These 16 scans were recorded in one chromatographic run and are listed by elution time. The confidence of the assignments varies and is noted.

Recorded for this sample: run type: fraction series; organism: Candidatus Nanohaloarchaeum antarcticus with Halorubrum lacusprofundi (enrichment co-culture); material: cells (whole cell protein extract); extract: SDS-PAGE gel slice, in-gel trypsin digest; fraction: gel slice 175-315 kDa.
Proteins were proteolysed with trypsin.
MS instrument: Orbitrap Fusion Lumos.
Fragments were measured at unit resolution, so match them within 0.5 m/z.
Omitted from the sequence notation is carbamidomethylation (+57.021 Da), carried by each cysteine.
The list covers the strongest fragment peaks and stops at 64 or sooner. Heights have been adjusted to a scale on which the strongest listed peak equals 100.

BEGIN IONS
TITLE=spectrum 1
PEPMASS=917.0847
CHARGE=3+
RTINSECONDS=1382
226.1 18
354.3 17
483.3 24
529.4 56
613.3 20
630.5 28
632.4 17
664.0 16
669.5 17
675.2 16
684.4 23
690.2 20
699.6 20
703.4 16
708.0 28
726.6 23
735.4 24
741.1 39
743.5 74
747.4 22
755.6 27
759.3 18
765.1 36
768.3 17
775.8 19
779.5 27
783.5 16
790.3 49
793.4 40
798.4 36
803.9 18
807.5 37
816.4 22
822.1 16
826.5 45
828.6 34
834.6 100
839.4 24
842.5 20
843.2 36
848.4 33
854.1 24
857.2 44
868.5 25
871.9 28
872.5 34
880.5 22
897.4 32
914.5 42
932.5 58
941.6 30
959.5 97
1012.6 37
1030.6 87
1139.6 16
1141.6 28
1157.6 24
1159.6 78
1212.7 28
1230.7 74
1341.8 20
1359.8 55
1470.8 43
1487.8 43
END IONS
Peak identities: no ion series assigned
Interpretation: unidentified

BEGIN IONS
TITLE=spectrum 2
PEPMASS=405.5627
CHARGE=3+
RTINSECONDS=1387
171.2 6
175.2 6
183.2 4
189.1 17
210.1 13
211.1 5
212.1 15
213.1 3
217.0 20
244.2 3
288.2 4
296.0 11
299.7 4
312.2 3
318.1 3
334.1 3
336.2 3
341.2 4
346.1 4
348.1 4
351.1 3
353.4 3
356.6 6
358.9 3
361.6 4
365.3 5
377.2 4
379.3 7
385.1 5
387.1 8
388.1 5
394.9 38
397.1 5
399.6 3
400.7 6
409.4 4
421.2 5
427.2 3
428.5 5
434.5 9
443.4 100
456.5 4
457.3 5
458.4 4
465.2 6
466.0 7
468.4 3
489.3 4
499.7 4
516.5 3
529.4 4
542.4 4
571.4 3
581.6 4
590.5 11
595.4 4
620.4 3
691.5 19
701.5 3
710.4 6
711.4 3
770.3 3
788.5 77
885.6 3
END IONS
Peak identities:
mz,ion
443.4,y8(2+)
788.5,y7
394.9,y7(2+)
217.0,b2
691.5,y6
189.1,a2
296.0,y5(2+) or y8(3+)
590.5,y5
434.5,y8-H2O(2+)
175.2,y1
489.3,y4
885.6,y8
427.2,b4
312.2,b3-H2O
Interpretation: SELPPTTSVKR
Match confidence: 0.98

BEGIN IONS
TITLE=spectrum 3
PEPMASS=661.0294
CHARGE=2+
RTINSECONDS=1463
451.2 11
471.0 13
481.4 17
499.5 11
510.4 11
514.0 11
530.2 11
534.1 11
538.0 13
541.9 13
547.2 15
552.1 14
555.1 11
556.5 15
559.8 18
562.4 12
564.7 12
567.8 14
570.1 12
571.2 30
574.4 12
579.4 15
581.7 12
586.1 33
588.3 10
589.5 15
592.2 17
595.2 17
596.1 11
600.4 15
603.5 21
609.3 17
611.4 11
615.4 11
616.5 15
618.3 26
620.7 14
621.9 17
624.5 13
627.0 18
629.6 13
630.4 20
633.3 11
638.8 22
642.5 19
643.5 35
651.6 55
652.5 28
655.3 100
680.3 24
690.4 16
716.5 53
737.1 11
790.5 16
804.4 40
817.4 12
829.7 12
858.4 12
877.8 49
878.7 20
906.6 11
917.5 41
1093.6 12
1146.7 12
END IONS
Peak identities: no ion series assigned
Interpretation: no confident match

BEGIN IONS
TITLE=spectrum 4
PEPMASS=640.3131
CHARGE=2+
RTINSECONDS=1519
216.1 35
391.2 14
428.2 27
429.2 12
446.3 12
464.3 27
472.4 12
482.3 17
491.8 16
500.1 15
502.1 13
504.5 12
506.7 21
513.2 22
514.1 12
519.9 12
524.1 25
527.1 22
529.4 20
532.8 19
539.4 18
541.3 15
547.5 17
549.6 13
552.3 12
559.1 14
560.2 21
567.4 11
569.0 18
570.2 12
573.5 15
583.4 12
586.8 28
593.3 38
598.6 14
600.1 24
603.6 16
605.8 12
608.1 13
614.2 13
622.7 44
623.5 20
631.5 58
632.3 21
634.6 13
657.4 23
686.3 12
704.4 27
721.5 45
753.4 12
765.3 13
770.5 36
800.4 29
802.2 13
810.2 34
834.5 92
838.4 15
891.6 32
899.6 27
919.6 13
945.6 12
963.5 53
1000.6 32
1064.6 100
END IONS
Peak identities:
mz,ion
1064.6,y9
834.5,y7
631.5,parent-H2O(2+)
963.5,y8
721.5,y6
593.3,y5
216.1,b2
428.2,b4-H2O
464.3,y4
532.8,y9(2+)
482.3,y8(2+)
541.3,b5-H2O
446.3,b4 or y4-H2O
Interpretation: TNTELQEGLM[+15.9949]K
Match confidence: 0.95

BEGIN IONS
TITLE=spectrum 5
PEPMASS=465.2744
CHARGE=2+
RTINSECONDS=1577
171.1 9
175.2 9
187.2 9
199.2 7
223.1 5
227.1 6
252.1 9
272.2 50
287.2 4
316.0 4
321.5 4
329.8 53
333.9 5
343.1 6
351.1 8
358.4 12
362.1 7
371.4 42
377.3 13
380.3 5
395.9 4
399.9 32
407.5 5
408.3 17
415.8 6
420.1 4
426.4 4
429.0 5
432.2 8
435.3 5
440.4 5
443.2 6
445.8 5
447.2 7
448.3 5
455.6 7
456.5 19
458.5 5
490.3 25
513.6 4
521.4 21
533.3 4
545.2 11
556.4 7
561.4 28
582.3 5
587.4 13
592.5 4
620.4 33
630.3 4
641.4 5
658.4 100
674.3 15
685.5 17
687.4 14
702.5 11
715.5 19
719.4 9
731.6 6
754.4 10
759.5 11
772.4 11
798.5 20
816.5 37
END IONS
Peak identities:
mz,ion
658.4,y6
329.8,y6(2+)
272.2,b3
371.4,y7-H2O(2+)
816.5,y8
399.9,y8-H2O(2+)
561.4,y5
490.3,y4
456.5,parent-H2O(2+)
377.3,y3
759.5,y7
171.1,b2
175.2,y1
380.3,y7(2+)
641.4,y6-NH3
Interpretation: IGTPALTTR
Match confidence: 0.95

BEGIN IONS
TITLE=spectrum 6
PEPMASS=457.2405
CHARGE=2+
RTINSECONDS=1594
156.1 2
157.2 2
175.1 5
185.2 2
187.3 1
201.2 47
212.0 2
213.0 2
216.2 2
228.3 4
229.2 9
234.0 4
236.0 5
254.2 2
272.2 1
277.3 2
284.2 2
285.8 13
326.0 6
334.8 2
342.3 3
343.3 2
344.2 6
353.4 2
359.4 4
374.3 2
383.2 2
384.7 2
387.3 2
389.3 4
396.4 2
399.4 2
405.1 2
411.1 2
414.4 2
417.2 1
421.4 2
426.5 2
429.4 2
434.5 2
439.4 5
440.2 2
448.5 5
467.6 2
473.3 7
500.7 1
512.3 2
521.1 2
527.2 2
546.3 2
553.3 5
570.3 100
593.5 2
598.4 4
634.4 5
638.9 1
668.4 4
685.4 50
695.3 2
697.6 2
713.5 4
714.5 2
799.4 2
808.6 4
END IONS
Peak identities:
mz,ion
570.3,y5
685.4,y6
201.2,a2
285.8,y5(2+)
229.2,b2
473.3,y4
344.2,b3
175.1,y1
553.3,y5-NH3
359.4,y3
668.4,y6-NH3
342.3,y3-NH3
527.2,a5
Interpretation: DIDPNAIR
Match confidence: 0.90

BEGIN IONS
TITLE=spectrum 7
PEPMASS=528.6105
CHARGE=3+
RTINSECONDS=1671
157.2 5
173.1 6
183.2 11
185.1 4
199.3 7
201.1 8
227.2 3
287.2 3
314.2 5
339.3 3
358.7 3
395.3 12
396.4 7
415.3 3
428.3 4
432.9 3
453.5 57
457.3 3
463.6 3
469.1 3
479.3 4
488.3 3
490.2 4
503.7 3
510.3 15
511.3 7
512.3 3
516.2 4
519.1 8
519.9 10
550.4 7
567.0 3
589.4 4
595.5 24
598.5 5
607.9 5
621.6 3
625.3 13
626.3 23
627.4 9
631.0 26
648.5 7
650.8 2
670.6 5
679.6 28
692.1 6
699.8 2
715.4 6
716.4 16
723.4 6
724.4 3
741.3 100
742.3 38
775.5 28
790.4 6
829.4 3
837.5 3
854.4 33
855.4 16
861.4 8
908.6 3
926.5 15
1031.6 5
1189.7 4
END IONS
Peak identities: no ion series assigned
Interpretation: unassigned

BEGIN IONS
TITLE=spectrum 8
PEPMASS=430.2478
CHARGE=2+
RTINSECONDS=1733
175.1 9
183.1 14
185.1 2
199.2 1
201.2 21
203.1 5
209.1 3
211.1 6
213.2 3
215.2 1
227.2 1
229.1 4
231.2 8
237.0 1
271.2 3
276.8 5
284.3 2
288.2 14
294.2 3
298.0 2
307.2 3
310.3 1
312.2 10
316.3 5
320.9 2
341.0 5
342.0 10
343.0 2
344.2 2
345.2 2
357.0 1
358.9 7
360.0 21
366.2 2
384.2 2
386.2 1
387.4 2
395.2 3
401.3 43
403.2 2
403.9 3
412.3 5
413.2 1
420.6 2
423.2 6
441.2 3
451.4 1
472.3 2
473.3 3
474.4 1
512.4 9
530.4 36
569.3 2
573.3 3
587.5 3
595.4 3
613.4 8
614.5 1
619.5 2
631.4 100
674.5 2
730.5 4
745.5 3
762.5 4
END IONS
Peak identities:
mz,ion
631.4,y5
401.3,y3
530.4,y4
201.2,a2
288.2,y2
312.2,b3-H2O
175.1,y1
512.4,y4-H2O
613.4,y5-H2O
211.1,b2-H2O
316.3,y5(2+)
730.5,y6
229.1,b2
271.2,y2-NH3
441.2,b4-H2O
384.2,y3-NH3
614.5,y5-H2O M+1
Interpretation: EVTELLR
Match confidence: 0.98

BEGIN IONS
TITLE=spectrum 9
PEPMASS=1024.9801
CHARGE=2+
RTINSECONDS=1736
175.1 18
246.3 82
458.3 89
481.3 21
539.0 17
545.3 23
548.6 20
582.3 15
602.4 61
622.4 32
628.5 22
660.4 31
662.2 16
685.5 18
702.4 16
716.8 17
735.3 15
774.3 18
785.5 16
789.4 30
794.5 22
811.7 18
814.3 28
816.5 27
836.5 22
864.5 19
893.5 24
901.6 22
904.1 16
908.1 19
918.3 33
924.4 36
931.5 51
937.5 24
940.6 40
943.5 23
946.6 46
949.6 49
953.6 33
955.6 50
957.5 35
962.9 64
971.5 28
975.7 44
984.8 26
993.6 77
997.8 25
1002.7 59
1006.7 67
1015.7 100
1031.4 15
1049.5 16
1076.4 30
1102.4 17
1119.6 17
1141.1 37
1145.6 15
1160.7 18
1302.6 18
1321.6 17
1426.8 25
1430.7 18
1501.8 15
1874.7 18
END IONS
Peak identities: no ion series assigned
Interpretation: no confident match

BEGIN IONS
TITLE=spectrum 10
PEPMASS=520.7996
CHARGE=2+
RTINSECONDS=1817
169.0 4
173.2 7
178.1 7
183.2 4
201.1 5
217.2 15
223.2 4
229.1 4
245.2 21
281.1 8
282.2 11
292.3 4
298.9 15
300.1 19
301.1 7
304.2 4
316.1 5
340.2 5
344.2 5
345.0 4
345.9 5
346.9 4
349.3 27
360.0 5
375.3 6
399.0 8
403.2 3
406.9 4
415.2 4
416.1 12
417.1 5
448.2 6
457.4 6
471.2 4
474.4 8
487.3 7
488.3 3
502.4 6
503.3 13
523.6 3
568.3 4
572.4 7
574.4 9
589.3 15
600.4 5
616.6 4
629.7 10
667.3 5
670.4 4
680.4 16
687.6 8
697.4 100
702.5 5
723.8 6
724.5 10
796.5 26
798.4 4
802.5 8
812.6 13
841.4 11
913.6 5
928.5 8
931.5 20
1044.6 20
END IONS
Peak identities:
mz,ion
697.4,y6
349.3,y6(2+)
796.5,y7
245.2,b2
680.4,y6-NH3
217.2,a2
487.3,y4
344.2,b3
316.1,a3
600.4,y5
Interpretation: IMVPITNPR
Match confidence: 0.60

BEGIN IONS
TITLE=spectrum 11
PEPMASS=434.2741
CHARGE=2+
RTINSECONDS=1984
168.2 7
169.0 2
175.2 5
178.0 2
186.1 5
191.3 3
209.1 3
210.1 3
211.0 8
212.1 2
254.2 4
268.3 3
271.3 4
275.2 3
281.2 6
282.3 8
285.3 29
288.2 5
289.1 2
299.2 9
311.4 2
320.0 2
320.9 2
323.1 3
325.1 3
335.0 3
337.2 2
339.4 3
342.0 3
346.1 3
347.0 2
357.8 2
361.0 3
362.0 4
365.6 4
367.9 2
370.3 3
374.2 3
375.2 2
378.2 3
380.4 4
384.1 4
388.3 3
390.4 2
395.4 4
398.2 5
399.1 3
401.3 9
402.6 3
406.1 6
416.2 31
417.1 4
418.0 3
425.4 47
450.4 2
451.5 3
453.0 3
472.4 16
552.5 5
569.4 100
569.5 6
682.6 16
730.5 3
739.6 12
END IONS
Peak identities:
mz,ion
569.4,y5
425.4,parent-H2O(2+)
285.3,y5(2+)
682.6,y6
472.4,y4
739.6,y7
401.3,y3
299.2,b3
282.3,b3-NH3
168.2,b2-H2O
281.2,b3-H2O
186.1,b2
175.2,y1
288.2,y2
378.2,b4-H2O
450.4,b5-NH3
Interpretation: QGLPALLR
Match confidence: 0.98

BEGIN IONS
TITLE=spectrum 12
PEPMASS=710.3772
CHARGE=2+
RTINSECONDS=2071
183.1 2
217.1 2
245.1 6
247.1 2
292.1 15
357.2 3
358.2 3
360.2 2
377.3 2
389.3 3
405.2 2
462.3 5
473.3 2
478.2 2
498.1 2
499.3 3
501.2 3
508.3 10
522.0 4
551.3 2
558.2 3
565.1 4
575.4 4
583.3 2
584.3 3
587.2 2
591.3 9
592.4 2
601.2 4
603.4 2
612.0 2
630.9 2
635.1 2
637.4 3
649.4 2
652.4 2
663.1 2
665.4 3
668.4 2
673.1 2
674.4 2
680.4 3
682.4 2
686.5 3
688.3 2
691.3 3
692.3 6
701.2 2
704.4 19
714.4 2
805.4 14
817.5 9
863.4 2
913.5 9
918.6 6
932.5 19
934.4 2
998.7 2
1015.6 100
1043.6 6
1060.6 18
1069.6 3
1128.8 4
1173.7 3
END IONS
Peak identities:
mz,ion
1015.6,y9
704.4,y6
292.1,b3
805.4,y7
508.3,y9(2+)
817.5,a8
918.6,y8
1128.8,y10
575.4,y5
389.3,y3
686.5,y6-H2O
377.3,a4
405.2,b4
Interpretation: GAYLPITEADLTR
Match confidence: 0.99

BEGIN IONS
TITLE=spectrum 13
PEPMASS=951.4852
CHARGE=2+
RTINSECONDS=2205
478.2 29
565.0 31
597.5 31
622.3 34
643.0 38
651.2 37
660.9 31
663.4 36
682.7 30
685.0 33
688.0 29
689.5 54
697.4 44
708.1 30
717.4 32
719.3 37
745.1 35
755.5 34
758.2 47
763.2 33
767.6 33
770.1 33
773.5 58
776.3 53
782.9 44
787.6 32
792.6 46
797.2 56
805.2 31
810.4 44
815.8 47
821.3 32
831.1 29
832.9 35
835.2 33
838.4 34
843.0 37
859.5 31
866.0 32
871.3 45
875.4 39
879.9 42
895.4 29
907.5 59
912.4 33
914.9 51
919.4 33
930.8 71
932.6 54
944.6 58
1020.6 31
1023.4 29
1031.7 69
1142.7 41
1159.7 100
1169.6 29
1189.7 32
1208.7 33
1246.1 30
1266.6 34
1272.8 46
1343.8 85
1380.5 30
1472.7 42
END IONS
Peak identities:
mz,ion
1159.7,y10
1343.8,y12
1031.7,y9
944.6,y8
1272.8,y11
1142.7,b12
Interpretation: EGGSVEAIQSPSMLELVR
Match confidence: 0.80

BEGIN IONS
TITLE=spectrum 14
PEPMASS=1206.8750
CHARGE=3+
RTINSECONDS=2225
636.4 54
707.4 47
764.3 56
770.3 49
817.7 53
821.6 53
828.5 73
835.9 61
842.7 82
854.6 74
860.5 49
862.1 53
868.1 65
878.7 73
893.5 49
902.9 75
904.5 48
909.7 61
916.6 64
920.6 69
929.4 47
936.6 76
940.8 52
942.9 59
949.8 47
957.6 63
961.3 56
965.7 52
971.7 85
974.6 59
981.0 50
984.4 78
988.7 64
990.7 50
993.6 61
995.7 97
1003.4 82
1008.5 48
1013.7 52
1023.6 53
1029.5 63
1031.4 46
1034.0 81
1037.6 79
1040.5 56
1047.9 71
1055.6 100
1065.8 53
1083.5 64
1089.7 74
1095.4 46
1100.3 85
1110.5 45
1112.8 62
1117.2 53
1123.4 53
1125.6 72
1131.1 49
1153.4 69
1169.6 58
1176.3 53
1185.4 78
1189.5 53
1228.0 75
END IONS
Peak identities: no ion series assigned
Interpretation: none found

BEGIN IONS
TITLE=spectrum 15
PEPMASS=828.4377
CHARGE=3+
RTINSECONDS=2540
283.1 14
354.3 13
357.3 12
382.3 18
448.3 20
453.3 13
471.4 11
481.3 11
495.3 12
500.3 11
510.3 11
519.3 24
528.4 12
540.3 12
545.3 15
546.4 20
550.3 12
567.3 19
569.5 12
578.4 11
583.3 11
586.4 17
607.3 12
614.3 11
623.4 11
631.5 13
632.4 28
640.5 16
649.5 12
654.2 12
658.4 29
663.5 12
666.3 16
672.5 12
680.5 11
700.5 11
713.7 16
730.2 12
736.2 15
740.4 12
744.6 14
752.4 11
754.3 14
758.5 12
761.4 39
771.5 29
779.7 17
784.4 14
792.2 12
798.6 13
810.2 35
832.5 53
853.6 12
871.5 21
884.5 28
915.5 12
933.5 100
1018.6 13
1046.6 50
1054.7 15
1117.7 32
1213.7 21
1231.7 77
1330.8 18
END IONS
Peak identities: no ion series assigned
Interpretation: unidentified

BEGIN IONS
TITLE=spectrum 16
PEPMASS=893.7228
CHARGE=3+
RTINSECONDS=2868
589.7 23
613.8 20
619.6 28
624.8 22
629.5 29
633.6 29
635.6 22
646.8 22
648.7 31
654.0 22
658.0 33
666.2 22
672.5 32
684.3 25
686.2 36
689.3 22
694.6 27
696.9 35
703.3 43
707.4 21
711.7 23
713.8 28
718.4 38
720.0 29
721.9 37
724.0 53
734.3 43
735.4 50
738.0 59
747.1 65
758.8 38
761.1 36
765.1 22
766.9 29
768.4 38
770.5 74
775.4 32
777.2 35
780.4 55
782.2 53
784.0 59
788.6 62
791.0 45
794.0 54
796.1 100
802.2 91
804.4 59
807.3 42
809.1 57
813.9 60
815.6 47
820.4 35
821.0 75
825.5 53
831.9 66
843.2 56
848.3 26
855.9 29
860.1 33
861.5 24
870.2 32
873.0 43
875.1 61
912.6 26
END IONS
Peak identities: no ion series assigned
Interpretation: not identified